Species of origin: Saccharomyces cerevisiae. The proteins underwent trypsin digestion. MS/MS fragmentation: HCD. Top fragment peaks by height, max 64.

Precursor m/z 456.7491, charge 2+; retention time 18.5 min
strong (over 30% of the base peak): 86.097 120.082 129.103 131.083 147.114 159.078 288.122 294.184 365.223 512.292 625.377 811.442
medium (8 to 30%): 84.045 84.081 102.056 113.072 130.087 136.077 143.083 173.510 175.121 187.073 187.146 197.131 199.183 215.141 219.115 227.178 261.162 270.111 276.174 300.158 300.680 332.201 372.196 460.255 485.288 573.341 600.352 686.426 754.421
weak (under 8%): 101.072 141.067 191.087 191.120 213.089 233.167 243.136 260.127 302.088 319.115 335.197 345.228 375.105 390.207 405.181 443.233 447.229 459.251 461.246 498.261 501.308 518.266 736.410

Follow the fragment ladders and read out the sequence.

Precursor record: m/z 456.7491 | charge 2+ | neutral mass 911.484 Da.

y series, reading in from the C-terminus, initial value water plus a proton (19.018):
y1 147.114: +128.096 = K
y2 294.184: +147.070 = F
y3 365.223: +71.039 = A
y4 512.292: +147.069 = F
y5 625.377: +113.085 = L/I
y6 754.421: +129.044 = E
y7 811.442: +57.021 = G
From the last y ion to the intact peptide (MH+): 101.05 = T

The b ions, taken from the N-terminus, build up from a proton (1.007):
b2 159.078: +158.071 = a gap (could be A + S, or G + T, in either order)
b3 288.122: +129.044 = E

Matched to TGEIFAFK, 911.475 Da calc. Caveat: nothing in these steps tells L from I.

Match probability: 99%
Interpreted peaks:
  147.114 y1 +K
  294.184 y2 +F
  365.223 y3 +A
  512.292 y4 +F
  625.377 y5 +I
  754.421 y6 +E
  811.442 y7 +G
  159.078 b2 +TG
  288.122 b3 +E
  129.103 y1-H2O
  130.087 y1-NH3
  276.174 y2-H2O
  736.410 y6-H2O
  141.067 b2-H2O
  270.111 b3-H2O
  131.083 a2
  260.127 a3
  187.073 int. GE
  191.120 int. FA-CO
  215.141 int. EI-CO
  219.115 int. FA
  233.167 int. IF-CO
  243.136 int. EI
  261.162 int. IF
  300.158 int. GEI
  332.201 int. IFA
  372.196 int. EIF-H2O
  390.207 int. EIF
  447.229 int. GEIF
  461.246 int. EIFA
  84.045 E-H2O immonium
  84.081 K-NH3 immonium
  86.097 L/I immonium
  102.056 E immonium
  120.082 F immonium